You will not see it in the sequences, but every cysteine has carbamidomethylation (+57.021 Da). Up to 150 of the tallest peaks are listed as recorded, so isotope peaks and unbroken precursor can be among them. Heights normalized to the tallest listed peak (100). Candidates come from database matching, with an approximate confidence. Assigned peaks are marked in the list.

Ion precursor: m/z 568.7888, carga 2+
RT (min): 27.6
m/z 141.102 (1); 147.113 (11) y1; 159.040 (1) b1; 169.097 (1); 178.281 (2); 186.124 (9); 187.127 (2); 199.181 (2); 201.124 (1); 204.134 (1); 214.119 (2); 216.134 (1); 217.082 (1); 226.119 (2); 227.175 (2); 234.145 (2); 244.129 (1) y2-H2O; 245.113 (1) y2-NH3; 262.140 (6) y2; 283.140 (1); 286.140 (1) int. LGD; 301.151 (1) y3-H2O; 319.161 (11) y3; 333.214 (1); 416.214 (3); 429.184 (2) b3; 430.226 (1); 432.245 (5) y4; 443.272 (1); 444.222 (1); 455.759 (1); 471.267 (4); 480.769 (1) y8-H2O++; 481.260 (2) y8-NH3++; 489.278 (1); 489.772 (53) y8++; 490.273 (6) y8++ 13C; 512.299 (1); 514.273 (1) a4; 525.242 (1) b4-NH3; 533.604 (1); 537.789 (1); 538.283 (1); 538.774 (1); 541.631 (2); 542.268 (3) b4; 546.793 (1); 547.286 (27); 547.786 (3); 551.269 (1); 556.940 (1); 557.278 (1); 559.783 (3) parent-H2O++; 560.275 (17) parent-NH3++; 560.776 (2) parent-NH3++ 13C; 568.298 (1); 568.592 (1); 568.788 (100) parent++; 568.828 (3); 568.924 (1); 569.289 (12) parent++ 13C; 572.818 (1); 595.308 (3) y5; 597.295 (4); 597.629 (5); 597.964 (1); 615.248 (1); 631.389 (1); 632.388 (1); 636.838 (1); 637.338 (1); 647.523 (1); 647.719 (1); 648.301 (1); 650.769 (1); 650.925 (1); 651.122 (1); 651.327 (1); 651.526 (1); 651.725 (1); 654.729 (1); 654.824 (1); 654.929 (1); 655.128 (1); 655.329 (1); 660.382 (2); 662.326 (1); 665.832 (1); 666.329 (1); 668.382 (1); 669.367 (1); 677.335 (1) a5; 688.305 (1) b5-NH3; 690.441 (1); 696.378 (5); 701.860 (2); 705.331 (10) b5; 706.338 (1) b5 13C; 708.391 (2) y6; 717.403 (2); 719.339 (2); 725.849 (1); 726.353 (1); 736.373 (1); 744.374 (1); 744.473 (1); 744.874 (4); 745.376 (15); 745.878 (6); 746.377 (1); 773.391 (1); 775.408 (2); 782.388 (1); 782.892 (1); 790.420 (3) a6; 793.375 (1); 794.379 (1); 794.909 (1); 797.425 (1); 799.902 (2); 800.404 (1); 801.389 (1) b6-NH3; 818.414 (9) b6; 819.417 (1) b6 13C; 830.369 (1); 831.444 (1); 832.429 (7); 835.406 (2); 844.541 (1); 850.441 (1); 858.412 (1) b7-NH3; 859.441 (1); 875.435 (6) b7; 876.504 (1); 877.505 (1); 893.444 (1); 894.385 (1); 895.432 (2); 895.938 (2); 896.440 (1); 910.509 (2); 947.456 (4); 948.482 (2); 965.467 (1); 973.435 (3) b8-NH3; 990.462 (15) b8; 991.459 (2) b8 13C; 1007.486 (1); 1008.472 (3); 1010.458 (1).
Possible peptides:
#1 (carb)-DNRLYLGDK (0.90)
Cleavages seen: 7 of 8 | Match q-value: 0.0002

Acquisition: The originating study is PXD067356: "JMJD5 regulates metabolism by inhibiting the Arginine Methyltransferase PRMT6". Organisms in this study: Homo sapiens and Mus musculus. Conditions of this sample: genotype: JMJD5 wild type. The proteins were cleaved with trypsin. Run on Orbitrap Fusion Lumos, fragmented with HCD.